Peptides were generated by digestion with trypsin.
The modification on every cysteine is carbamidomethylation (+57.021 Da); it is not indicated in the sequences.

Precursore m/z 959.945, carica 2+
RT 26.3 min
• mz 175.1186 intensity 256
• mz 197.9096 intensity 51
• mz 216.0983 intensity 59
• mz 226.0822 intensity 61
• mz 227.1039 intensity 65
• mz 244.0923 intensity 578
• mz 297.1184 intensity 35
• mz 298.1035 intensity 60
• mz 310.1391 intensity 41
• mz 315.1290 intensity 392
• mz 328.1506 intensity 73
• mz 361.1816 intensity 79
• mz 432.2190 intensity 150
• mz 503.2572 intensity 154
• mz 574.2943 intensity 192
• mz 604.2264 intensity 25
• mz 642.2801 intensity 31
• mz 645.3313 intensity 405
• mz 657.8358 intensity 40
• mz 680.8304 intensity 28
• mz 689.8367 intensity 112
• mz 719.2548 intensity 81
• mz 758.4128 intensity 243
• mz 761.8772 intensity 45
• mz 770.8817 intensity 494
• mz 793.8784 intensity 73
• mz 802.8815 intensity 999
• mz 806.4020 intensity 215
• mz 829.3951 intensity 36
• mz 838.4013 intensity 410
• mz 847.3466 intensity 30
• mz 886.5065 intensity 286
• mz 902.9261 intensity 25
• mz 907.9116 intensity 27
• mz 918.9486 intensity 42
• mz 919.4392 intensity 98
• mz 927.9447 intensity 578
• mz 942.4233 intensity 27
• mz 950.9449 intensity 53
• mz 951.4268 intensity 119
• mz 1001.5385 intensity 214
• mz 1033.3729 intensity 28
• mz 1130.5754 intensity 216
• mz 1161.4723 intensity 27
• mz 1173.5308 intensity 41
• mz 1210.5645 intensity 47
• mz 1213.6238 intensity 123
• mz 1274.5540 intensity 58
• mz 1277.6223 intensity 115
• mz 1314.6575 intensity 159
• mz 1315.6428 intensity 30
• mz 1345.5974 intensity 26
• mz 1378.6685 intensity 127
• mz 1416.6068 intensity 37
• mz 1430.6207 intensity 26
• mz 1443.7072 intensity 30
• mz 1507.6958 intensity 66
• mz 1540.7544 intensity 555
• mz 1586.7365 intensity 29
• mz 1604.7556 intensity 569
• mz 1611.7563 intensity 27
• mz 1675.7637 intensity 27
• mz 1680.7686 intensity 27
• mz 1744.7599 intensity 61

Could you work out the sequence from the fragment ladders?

In neutral form, the 2+ precursor at m/z 959.945 has a mass of 1917.875 Da.

y ions: C-terminus first, starting mass water plus a proton (19.018):
y1 175.1186: +156.1008 = R
y? 361.1816: +186.0630 = a gap, perhaps W, or A + D, or E + G
y? 432.2190: +71.0374 = A
y? 503.2572: +71.0382 = A
y? 574.2943: +71.0371 = A
y? 645.3313: +71.0370 = A
y? 758.4128: +113.0815 = L/I
y? 886.5065: +128.0937 = K
y? 1001.5385: +115.0320 = D
y? 1130.5754: +129.0369 = E
y? 1277.6223: +147.0469 = M(+15.99)
y? 1378.6685: +101.0462 = T
y? 1507.6958: +129.0273 = E
y? 1604.7556: +97.0598 = P
Last y ion to MH+: 314.13 = a gap, perhaps Q + W

b ions in order from the N-terminus, measured from a proton (1.007):
b2 244.0923: +243.0850 = a gap, perhaps D + Q, or E + N, or G + W
b3 315.1290: +71.0367 = A
b? 642.2801: +327.1511 = residues not identified by this step
b? 1033.3729: +391.0928 = residues not identified by this step
b? 1161.4723: +128.0994 = K
b? 1274.5540: +113.0817 = L/I
b? 1345.5974: +71.0434 = A
b? 1744.7599: +399.1625 = residues not identified by this step
Step from the final b ion to the whole peptide (MH+ - H2O): 156.11 = R

Partial sequence: <gap 243.0850>APETM[Oxidation]EDKLAAAA<gap 186.0630>R. L stands for leucine or isoleucine, which have the same mass.

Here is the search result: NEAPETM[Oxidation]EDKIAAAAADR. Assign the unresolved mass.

Gap 243.0850 -> NE (243.086)
Gap 186.0630 -> AD (186.064)
The whole peptide comes to 1917.874 Da, against 1917.875 measured.

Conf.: secure
Ion assignments: 175.1186: y1 +R, 361.1816: y3 +AD, 432.2190: y4 +A, 503.2572: y5 +A, 574.2943: y6 +A, 645.3313: y7 +A, 758.4128: y8 +I, 886.5065: y9 +K, 1001.5385: y10 +D, 1130.5754: y11 +E, 1277.6223: y12 +M[Oxidation], 1378.6685: y13 +T, 689.8367: y13^2, 1507.6958: y14 +E, 1604.7556: y15 +P, 802.8815: y15^2, 838.4013: y16^2 +A, 902.9261: y17^2 +E, 244.0923: b2 +NE, 315.1290: b3 +A, 642.2801: b6 +PET, 1033.3729: b9 +M[Oxidation]ED, 1161.4723: b10 +K, 1274.5540: b11 +I, 1345.5974: b12 +A, 1744.7599: b17, 1314.6575: y13-CH4SO, 657.8358: y13-CH4SO^2, 680.8304: y13-H2O^2, 1443.7072: y14-CH4SO, 1540.7544: y15-CH4SO, 1586.7365: y15-H2O, 770.8817: y15-CH4SO^2, 793.8784: y15-H2O^2, 806.4020: y16-CH4SO^2, 829.3951: y16-H2O^2, 226.0822: b2-H2O, 297.1184: b3-H2O, 298.1035: b3-NH3, 1210.5645: b11-CH4SO, 1680.7686: b17-CH4SO, 216.0983: a2, 927.9447: prec-CH4SO^2, 950.9449: prec-H2O^2, 951.4268: prec-NH3^2, 227.1039: int PE, 310.1391: int PET-H2O, 328.1506: int PET, 604.2264: int PETM[Oxidation]E, 719.2548: int PETM[Oxidation]ED